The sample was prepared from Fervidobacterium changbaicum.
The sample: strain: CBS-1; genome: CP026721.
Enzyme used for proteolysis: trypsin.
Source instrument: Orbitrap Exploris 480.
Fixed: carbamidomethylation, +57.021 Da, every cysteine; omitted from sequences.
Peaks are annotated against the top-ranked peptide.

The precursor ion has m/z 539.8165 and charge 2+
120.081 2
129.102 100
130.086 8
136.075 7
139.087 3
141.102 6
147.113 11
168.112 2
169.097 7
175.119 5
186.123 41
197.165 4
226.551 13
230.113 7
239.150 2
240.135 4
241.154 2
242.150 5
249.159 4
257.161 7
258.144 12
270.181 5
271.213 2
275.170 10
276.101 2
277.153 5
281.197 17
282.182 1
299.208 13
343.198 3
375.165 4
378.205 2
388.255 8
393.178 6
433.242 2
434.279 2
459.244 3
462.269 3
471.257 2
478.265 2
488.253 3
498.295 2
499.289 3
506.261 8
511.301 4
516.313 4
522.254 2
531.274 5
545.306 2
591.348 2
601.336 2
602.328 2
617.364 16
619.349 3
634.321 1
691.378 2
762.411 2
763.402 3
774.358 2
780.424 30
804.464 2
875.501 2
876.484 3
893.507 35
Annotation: 129.10 -> y1-H2O, 130.09 -> y1-NH3, 136.08 -> immonium Y, 147.11 -> y1, 168.11 -> b2-H2O, 169.10 -> b2-NH3, 186.12 -> b2, 230.11 -> internal-TQ, 242.15 -> internal-QI, 249.16 -> internal-LY-CO, 257.16 -> y2-H2O, 258.14 -> y2-NH3, 271.21 -> a3, 275.17 -> y2, 277.15 -> internal-LY, 281.20 -> b3-H2O, 282.18 -> b3-NH3, 299.21 -> b3, 343.20 -> internal-TQI, 375.17 -> internal-YTQ-H2O, 378.21 -> internal-LYT, 388.26 -> y3, 393.18 -> internal-YTQ, 434.28 -> a4, 462.27 -> b4, 471.26 -> internal-TQIQ, 499.29 -> y4-NH3, 506.26 -> internal-LYTQ, 511.30 -> y8²⁺, 516.31 -> y4, 545.31 -> b5-H2O, 617.36 -> y5, 691.38 -> b6, 762.41 -> y6-H2O, 763.40 -> y6-NH3, 780.42 -> y6, 804.46 -> b7, 875.50 -> y7-H2O, 876.48 -> y7-NH3, 893.51 -> y7
Sequences that fit:
1) GKLYTQIQK, 0.99
PTMs: none | Chemical formula: C49H83N13O14 | Precursor mass error: +0.2 ppm | Protein: ABC transporter substrate-binding protein (CBS1_09685, A0ABX5QUI4) | Organism: Fervidobacterium changbaicum